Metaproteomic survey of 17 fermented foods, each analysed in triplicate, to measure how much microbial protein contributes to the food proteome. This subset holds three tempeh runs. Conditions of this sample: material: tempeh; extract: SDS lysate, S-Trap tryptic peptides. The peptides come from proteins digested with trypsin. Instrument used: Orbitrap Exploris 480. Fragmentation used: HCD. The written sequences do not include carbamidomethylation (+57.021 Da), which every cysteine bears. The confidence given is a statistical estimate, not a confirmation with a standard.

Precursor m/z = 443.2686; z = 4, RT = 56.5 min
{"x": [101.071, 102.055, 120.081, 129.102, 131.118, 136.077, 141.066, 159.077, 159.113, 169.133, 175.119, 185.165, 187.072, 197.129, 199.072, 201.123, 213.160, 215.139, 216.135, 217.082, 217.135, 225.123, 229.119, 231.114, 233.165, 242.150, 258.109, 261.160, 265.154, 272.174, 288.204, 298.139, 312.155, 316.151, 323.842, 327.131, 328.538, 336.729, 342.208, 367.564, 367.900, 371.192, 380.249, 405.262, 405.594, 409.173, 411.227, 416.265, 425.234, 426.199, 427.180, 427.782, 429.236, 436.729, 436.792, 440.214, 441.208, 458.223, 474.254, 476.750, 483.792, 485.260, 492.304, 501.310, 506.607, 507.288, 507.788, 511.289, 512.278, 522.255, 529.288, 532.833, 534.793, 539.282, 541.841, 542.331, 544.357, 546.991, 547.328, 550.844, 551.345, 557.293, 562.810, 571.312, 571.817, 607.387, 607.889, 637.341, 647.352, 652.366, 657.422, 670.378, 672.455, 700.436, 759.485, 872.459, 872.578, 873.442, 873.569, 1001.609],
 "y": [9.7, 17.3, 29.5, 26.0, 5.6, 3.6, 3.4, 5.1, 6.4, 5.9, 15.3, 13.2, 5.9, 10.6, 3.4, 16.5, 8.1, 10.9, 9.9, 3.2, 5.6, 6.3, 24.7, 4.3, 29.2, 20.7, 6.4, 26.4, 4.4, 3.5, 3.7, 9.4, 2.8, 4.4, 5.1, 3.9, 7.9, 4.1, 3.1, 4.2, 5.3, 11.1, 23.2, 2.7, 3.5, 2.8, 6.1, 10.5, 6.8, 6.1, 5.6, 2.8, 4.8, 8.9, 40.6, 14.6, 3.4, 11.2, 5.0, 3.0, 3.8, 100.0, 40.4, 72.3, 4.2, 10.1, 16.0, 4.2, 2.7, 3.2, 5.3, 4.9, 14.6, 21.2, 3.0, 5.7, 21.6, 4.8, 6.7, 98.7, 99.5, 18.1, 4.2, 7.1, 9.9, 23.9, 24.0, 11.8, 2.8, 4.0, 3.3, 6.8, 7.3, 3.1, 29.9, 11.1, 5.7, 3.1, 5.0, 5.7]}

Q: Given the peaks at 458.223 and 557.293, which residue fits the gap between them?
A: They sit 99.070 apart, and that matches valine (V) (residue mass 99.068).

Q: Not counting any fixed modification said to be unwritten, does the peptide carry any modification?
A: No, there is none to report.

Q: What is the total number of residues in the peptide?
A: It has 15 residues.

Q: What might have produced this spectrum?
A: LQESVIVEISKKQIR
Chance of being right: 0.99

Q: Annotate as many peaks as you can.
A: imm. Q at 101.071; imm. E at 102.055; y1 at 175.119; int(VI-CO) at 185.165; int(ES-H2O) at 199.072; int(IS) at 201.123; int(VI) at 213.160; int(SK) at 216.135; int(ES) at 217.082; b2-NH3 at 225.123; int(VE) at 229.119; b2 at 242.150; int(QE) at 258.109; y2 at 288.204; int(ESV-H2O) at 298.139; int(ESV) at 316.151; y5 2+ at 336.729; y9 3+ at 367.564; y9 3+ isotope at 367.900; b3 at 371.192; y6 2+ at 380.249; y10 3+ at 405.262; y10 3+ isotope at 405.594; y3 at 416.265; y7-H2O 2+ at 427.782; int(ESVI) at 429.236; y7 2+ at 436.792; b4-H2O at 440.214; b4 at 458.223; y8-H2O 2+ at 492.304; y8 2+ at 501.310; b5-H2O at 539.282; y9-H2O 2+ at 541.841; y9-NH3 2+ at 542.331; y4 at 544.357; y9 2+ at 550.844; y9 2+ isotope at 551.345; b5 at 557.293; y10 2+ at 607.387; y10 2+ isotope at 607.889; b6-H2O at 652.366; b6 at 670.378; y5 at 672.455; y12 2+ at 700.436; y6 at 759.485; y7 at 872.578; y8 at 1001.609

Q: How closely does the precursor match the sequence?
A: Calculated m/z 443.2675 implies an error of +2.4 ppm.